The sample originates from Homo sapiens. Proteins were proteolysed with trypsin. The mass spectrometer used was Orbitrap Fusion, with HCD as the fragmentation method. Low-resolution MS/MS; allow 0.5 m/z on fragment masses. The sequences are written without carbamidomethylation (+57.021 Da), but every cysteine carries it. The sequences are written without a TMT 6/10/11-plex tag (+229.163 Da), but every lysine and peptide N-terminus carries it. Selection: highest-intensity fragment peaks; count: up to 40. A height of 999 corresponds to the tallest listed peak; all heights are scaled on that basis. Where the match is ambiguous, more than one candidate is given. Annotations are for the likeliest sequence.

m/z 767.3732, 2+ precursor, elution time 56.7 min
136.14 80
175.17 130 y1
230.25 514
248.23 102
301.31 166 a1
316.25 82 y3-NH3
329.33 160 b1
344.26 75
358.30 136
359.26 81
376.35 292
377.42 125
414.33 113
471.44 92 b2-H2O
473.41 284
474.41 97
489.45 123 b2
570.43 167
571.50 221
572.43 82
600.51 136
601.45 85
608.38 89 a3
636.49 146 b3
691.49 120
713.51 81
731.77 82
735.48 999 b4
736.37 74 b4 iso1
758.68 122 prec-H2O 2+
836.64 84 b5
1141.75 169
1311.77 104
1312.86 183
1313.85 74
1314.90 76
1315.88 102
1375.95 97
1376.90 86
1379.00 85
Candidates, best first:
1) VCFVTSMM[Oxidation]TGR: 55%
2) VCFVTSM[Oxidation]MTGR: 40%
The doubt is over which residue is modified.
Precursor neutral mass: 1532.732 Da